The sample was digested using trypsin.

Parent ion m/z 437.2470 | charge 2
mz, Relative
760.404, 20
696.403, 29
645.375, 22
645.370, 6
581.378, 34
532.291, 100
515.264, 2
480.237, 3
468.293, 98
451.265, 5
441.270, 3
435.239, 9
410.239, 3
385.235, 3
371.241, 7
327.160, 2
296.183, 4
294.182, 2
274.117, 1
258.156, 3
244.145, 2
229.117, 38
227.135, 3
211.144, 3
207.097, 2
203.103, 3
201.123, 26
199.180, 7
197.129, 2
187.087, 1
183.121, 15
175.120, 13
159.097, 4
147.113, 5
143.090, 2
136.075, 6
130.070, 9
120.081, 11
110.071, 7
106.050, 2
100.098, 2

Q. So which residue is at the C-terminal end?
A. Arginine (R).

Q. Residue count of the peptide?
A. Number of residues: 7.

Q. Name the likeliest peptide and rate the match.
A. LDLPLM[Oxidation]R (prob. 0.98)

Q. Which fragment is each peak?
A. 175.120 (y1); 201.123 (a2); 211.144 (int. LP); 229.117 (b2); 258.156 (y2-CH4SO); 371.241 (y3-CH4SO); 435.239 (y3); 468.293 (y4-CH4SO); 515.264 (y4-NH3); 532.291 (y4); 581.378 (y5-CH4SO); 645.375 (y5); 696.403 (y6-CH4SO); 760.404 (y6)